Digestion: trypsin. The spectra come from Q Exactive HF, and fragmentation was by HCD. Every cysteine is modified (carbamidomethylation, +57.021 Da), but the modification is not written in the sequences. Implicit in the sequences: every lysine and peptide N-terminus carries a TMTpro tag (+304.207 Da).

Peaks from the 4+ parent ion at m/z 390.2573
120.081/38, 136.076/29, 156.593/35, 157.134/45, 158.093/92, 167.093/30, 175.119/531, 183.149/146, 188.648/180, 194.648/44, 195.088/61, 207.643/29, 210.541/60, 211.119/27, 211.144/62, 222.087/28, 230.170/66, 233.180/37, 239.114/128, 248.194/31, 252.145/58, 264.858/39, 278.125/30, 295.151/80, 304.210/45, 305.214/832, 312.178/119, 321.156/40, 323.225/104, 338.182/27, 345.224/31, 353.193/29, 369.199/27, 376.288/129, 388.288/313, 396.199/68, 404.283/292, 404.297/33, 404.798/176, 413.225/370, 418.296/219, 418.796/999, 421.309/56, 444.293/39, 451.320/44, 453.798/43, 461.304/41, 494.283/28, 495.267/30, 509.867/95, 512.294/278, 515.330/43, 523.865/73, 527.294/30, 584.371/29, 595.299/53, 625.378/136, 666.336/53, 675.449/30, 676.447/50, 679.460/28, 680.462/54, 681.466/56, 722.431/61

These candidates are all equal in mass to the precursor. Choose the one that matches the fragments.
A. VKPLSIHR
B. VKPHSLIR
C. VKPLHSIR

Pick A, VKPLSIHR.

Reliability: 0.99
Assigned peaks: y2++ at 156.59 | y1-NH3 at 158.09 | y1 at 175.12 | internal PL-CO at 183.15 | internal PL at 211.14 | y2-NH3 at 295.15 | cleaved tag at 305.21 | y2 at 312.18 | internal SIH at 338.18 | a1 at 376.29 | b1 at 404.28 | b2++ at 418.80 | y4-H2O at 494.28 | y4-NH3 at 495.27 | y4 at 512.29 | b4++ at 523.87 | y5 at 625.38 | y6 at 722.43